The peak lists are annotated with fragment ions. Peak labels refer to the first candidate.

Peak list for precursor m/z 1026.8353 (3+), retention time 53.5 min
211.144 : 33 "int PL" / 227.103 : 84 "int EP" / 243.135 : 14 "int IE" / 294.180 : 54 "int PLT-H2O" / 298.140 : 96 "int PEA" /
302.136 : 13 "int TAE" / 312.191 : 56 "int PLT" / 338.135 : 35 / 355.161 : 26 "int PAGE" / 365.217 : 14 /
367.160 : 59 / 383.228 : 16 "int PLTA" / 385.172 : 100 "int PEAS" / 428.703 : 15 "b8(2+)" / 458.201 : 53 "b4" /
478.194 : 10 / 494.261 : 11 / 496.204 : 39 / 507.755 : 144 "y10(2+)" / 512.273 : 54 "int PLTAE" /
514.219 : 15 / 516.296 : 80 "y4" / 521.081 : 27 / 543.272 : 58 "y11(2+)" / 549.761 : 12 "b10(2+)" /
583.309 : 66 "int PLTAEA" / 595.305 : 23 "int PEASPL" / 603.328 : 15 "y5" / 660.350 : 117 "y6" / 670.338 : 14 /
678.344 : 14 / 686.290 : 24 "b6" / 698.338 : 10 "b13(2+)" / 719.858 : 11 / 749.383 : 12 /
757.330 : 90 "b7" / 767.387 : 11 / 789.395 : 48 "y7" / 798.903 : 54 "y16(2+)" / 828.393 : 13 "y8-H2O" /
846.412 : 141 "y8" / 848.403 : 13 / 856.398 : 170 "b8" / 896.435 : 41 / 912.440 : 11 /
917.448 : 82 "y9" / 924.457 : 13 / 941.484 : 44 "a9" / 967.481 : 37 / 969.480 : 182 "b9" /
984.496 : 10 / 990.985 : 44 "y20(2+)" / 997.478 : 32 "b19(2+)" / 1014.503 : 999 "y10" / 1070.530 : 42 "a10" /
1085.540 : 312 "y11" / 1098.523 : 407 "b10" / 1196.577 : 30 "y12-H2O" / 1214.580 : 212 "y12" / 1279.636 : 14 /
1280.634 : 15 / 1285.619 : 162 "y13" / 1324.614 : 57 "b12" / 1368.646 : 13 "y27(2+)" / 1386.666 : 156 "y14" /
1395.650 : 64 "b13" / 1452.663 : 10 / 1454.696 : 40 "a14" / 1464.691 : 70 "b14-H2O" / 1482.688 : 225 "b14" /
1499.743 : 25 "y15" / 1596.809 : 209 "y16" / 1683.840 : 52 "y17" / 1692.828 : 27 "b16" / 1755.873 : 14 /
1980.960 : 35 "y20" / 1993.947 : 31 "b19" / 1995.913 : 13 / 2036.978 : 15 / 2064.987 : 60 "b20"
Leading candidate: GERDPMAVIEPEASPLTAEAPAGEGSPMLR, probability 99%
Mods: none | Organism: Caulobacter vibrioides | Stretches of unproven order: G1-R3, P5-M6, P11-E12, P27-R30

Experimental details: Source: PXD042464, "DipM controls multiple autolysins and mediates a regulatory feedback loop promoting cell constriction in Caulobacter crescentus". Species of origin: Caulobacter vibrioides. Sample conditions: strain: NA1000 derivative; material: cells; extract: anti-FLAG co-immunoprecipitation after formaldehyde crosslinking. The protease used was trypsin. The peptide ions were fragmented by HCD; the mass spectrometer was Q Exactive Plus.